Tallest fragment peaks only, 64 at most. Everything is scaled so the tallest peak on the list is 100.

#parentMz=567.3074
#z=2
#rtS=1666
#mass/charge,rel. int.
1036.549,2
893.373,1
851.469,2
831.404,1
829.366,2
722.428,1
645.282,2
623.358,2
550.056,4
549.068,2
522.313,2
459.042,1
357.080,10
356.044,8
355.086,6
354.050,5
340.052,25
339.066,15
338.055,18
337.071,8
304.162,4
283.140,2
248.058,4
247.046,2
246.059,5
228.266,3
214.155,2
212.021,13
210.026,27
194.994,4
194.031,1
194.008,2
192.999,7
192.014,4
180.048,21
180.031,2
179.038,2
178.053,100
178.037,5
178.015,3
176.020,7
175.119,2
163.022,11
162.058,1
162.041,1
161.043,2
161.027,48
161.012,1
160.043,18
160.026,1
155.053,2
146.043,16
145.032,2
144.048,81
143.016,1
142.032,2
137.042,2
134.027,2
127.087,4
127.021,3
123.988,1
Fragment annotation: 127.087 (a_2), 175.119 (y_1), 283.140 (b_3), 522.313 (y_4), 623.358 (y_5), 722.428 (y_6), 851.469 (y_7), 1036.549 (y_9)
Candidates:
#1 PGQEVTPIHR [more likely than not]

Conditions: The sample was obtained from Temnothorax nylanderi. Digestion protease: trypsin. Precursors were fragmented using HCD; instrument: Q Exactive HF.